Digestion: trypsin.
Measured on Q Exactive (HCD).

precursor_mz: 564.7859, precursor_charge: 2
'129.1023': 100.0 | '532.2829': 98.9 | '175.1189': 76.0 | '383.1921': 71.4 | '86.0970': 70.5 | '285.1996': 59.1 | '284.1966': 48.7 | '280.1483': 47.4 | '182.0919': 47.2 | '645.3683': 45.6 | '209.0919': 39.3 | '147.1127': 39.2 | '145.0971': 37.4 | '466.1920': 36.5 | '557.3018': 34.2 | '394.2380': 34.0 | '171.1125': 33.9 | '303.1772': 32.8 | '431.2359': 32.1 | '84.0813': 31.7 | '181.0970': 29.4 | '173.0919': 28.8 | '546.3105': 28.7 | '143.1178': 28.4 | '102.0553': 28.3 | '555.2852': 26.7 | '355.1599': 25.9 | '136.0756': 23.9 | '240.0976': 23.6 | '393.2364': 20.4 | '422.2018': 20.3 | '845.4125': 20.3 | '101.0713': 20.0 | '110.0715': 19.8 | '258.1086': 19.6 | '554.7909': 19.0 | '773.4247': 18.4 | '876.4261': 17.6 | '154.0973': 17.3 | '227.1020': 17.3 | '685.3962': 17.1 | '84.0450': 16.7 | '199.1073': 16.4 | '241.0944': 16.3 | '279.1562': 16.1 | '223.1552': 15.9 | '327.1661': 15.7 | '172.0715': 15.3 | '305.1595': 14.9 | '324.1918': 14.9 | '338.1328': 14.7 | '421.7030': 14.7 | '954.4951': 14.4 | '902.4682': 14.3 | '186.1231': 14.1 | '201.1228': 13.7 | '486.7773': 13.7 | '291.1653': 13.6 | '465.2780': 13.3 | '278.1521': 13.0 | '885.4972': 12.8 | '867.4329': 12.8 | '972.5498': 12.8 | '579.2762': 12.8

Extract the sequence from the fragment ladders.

For precursor m/z 564.7859 and charge 2+: neutral mass 1127.557 Da.

y ladder, read from the C-terminal end, beginning with water plus a proton (19.018):
y1 175.1189: +156.1011 = R
y2 303.1772: +128.0583 = Q
y3 431.2359: +128.0587 = Q
y4 532.2829: +101.0470 = T
y5 645.3683: +113.0854 = L/I
y6 773.4247: +128.0564 = Q
y7 902.4682: +129.0435 = E
Subtracting the last y ion from MH+: 226.10 = a gap consistent with E + P

From these steps alone: [226.10]EQLTQQR. Read L as L or I.

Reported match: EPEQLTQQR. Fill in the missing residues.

EP accounts for the 226.10 gap (calc. 226.095).
Peptide mass: 1127.557 Da (calculated).

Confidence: confident
Ions assigned: 175.1189 -> y1 +R; 303.1772 -> y2 +Q; 431.2359 -> y3 +Q; 532.2829 -> y4 +T; 645.3683 -> y5 +L; 773.4247 -> y6 +Q; 902.4682 -> y7 +E; 227.1020 -> b2 +EP; 209.0919 -> b2-H2O; 338.1328 -> b3-H2O; 466.1920 -> b4-H2O; 579.2762 -> b5-H2O; 102.0553 -> a1; 199.1073 -> a2; 355.1599 -> PEQ internal; 84.0450 -> immonium E-H2O; 86.0970 -> immonium L/I; 101.0713 -> immonium Q